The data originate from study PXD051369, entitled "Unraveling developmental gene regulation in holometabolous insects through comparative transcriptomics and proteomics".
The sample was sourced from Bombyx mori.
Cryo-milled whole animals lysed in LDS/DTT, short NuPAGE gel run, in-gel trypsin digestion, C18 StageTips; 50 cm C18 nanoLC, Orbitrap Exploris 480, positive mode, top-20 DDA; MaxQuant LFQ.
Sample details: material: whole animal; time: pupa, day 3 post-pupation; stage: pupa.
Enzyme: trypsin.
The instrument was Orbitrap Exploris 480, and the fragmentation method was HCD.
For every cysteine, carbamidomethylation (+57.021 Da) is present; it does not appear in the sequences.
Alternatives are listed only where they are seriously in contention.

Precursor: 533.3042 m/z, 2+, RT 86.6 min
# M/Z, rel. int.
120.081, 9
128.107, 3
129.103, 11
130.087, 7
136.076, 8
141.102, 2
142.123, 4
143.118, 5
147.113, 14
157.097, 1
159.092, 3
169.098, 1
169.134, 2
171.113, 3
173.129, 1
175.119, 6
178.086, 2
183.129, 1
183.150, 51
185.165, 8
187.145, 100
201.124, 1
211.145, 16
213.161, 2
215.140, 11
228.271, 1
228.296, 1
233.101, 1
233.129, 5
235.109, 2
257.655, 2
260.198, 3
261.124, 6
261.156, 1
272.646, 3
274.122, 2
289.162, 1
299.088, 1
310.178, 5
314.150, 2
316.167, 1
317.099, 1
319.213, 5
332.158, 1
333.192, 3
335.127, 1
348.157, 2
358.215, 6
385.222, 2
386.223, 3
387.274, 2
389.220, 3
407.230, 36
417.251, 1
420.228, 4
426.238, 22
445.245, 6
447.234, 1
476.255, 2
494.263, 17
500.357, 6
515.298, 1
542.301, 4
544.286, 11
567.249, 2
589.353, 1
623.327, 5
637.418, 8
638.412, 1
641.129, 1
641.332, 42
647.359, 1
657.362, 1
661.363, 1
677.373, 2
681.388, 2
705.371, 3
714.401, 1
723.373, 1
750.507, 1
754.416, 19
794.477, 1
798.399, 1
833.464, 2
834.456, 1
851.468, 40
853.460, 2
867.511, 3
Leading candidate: TIPIFSPYK
Confidence in the match: very high
Other possibilities: n/a
Mods: none | Formula: C53H80N10O13 | Calculated monoisotopic mass: 1064.5906 Da | Precursor mass error: +3.0 ppm | Intensity explained: 76% | Bond coverage: 7 of 8 | Protein's organism: Bombyx mori | Order not fixed by the main ion series: T1-I2
Fragment matches:
147.113: y1
310.178: y2
407.230: y3
494.263: y4
641.332: y5
754.416: y6
851.468: y7
426.238: y7(2+)
215.140: b2
129.103: y1-H2O
130.087: y1-NH3
389.220: y3-H2O
476.255: y4-H2O
623.327: y5-H2O
833.464: y7-H2O
187.145: a2
183.150: IP-CO internal
211.145: IP internal
233.129: PY-CO internal
235.109: FS internal
261.124: PY internal
348.157: SPY internal
358.215: PIF internal
445.245: PIFS internal
542.301: PIFSP internal
120.081: Imm-F
136.076: Imm-Y
Further peaks fit a co-eluting peptide: IVTLM[+15.9949]SAPIIPNSAR/3 at m/z 533.64, with y1 175.119, b2 213.161, y3 333.192, y4 447.234, y5 544.286, b6 661.363, y8 867.511